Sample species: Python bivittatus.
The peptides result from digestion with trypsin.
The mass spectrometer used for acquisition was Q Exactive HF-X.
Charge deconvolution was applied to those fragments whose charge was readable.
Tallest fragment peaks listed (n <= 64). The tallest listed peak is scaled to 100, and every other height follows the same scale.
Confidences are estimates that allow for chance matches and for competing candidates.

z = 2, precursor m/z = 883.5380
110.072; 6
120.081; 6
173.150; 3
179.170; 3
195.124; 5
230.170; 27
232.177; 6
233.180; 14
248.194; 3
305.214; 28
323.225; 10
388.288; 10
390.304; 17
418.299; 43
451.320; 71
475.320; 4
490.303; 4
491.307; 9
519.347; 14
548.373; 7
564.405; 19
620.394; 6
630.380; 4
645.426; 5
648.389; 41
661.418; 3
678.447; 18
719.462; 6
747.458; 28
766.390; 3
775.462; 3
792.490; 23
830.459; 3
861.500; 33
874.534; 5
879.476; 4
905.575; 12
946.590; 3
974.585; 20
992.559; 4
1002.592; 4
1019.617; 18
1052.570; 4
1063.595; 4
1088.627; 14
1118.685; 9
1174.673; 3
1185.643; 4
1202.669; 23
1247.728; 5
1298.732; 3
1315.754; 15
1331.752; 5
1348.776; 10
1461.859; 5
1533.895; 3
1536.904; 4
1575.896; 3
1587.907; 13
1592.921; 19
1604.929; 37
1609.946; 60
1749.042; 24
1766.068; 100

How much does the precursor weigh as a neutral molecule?
1765.061 Da, calculated as (m/z − 1.00728) × 2.

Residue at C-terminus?
That is lysine (K).

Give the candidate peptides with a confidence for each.
  (tmtpro)-LTEVNLNNIK(tmtpro) (99%)

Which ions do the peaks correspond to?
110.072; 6 unknown
120.081; 6 unknown
173.150; 3 unknown
179.170; 3 unknown
195.124; 5 unknown
230.170; 27 unknown
232.177; 6 unknown
233.180; 14 unknown
248.194; 3 unknown
305.214; 28 whole tag
323.225; 10 unknown
388.288; 10 unknown
390.304; 17 a1
418.299; 43 b1
451.320; 71 y1
475.320; 4 unknown
490.303; 4 unknown
491.307; 9 unknown
519.347; 14 b2
548.373; 7 unknown
564.405; 19 y2
620.394; 6 a3
630.380; 4 b3-H2O
645.426; 5 unknown
648.389; 41 b3
661.418; 3 y3-NH3
678.447; 18 y3
719.462; 6 a4
747.458; 28 b4
766.390; 3 unknown
775.462; 3 y4-NH3
792.490; 23 y4
830.459; 3 unknown
861.500; 33 b5
874.534; 5 parent-H2O++
879.476; 4 unknown
905.575; 12 y5
946.590; 3 a6
974.585; 20 b6
992.559; 4 unknown
1002.592; 4 y6-NH3
1019.617; 18 y6
1052.570; 4 unknown
1063.595; 4 unknown
1088.627; 14 b7
1118.685; 9 y7
1174.673; 3 a8
1185.643; 4 b8-NH3
1202.669; 23 b8
1247.728; 5 y8
1298.732; 3 b9-NH3
1315.754; 15 b9
1331.752; 5 y9-NH3
1348.776; 10 y9
1461.859; 5 unknown
1533.895; 3 unknown
1536.904; 4 unknown
1575.896; 3 unknown
1587.907; 13 unknown
1592.921; 19 unknown
1604.929; 37 unknown
1609.946; 60 unknown
1749.042; 24 unknown
1766.068; 100 parent

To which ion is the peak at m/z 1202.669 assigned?
The peak at m/z 1202.669 comes from b8, that is, the first 8 residues (LTEVNLNN), charge 1+.

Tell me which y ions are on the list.
y1, y2, y3, y4, y5, y6, y7, y8 and y9.

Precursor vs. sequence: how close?
Theoretical m/z 883.5370; mass error +1.1 ppm.

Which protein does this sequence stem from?
Tropomodulin-3 (LOC103054470, A0A9F5N1J2), residues 198 to 207.